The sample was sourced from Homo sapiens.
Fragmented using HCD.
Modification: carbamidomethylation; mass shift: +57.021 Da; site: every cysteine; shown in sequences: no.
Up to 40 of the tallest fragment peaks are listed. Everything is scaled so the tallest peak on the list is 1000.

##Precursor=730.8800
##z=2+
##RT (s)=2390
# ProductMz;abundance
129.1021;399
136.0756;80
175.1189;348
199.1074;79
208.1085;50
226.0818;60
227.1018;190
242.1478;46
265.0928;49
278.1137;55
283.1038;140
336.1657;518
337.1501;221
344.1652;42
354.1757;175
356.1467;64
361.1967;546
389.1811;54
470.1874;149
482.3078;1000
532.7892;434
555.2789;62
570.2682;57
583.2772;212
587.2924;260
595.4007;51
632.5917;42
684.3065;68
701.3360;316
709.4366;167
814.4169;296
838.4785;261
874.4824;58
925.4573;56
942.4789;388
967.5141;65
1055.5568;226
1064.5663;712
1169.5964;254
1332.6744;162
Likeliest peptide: KYNLQLNPEWR [probable, 90%]
Calculated monoisotopic mass: 1459.7572 Da; Precursor error: -8.0 ppm; Bond coverage: 9 of 10; Observed mass: 1459.745 Da; Order not fixed by the main ion series: P8-E9
Matched peaks:
175.1189  y1 +R
361.1967  y2 +W
587.2924  y4 +PE
701.3360  y5 +N
814.4169  y6 +L
942.4789  y7 +Q
1055.5568  y8 +L
1169.5964  y9 +N
1332.6744  y10 +Y
874.4824  b7
344.1652  y2-NH3
570.2682  y4-NH3
684.3065  y5-NH3
925.4573  y7-NH3
389.1811  b3-NH3
136.0756  imm Y